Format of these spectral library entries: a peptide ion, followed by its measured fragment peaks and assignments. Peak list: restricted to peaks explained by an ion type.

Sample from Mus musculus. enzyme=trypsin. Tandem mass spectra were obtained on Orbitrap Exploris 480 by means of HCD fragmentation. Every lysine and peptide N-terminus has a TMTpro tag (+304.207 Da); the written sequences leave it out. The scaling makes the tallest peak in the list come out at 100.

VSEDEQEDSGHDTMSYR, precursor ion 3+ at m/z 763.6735
136.077 9 imm Y
158.093 7 y1-NH3
167.094 5 int(GH-CO)
175.120 30 y1
195.089 6 int(GH)
217.083 11 int(SE)
240.100 10 int(EQ-H2O)
245.079 17 int(ED)
253.095 9 int(HD)
258.111 5 int(EQ)
305.216 7 intact tag
321.158 6 y2-NH3
332.111 11 int(SED)
338.185 7 y2
355.127 5 int(DEQ-H2O)
373.138 5 int(DEQ)
376.290 11 a1
397.149 6 int(DSGH)
404.285 50 b1
408.191 5 y3-NH3
425.217 19 y3
455.201 26 y7 2+
473.308 6 b2-H2O
483.712 7 y8 2+
491.318 21 b2
527.228 14 y9 2+
556.259 18 y4
584.742 7 y10 2+
592.367 8 a3
602.352 5 b3-H2O
620.361 38 b3
657.307 80 y5
704.785 5 y12-NH3 2+
717.378 4 b4-H2O
735.389 100 b4
754.324 5 y6-H2O
758.003 7 parent-NH3 3+
772.334 78 y6
816.856 7 b12 2+
836.438 10 a5
864.433 54 b5
909.394 25 y7
966.416 34 y8
992.493 16 b6
1035.440 6 y9-H2O
1053.449 49 y9
1121.532 5 b7
1150.466 5 y10-H2O
1151.459 5 y10-NH3
1168.477 40 y10
1236.565 9 b8
1279.510 10 y11-H2O
1297.520 30 y11
1380.615 7 b10
1408.555 8 y12-NH3
1425.583 7 y12
1554.623 5 y13
1885.726 7 y16
Confidence in the match: 99%

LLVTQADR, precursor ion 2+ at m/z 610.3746
158.094 10 y1-NH3
175.120 100 y1
273.121 5 y2-NH3
290.148 4 y2
301.152 4 int(TQA)
305.216 14 intact tag
344.159 12 y3-NH3
361.185 5 y3
390.306 7 a1
416.180 5 int(TQAD)
418.301 26 b1
472.217 5 y4-NH3
489.244 4 y4
503.389 2 a2
531.386 28 b2
573.265 3 y5-NH3
590.294 9 y5
601.367 2 parent-H2O 2+
602.460 2 a3
630.456 36 b3
672.335 3 y6-NH3
689.364 9 y6
713.493 5 b4-H2O
731.504 13 b4
802.447 24 y7
841.552 3 b5-H2O
859.564 4 b5
1045.628 6 b7
Confidence in the match: 99%